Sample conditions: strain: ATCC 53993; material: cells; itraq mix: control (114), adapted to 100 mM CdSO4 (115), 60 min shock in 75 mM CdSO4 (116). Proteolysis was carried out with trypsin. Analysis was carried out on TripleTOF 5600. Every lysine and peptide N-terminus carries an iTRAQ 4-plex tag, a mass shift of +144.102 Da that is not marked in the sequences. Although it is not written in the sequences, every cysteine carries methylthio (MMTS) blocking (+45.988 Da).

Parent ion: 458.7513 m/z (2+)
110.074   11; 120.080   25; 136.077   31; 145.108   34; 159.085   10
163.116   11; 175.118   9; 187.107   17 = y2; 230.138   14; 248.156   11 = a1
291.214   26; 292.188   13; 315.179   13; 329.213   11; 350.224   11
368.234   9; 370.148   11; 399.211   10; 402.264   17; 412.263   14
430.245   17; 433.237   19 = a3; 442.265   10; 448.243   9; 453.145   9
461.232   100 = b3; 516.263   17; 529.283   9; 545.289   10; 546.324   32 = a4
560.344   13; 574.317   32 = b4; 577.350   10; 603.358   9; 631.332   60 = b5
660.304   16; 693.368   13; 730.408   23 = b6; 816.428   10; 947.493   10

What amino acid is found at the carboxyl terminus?
It is proline (P).

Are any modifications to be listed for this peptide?
Negative.

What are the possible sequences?
MANIGVAP
Match probability: 0.98

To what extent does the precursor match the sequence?
Error in ppm: -9.7 (calculated m/z 458.7558).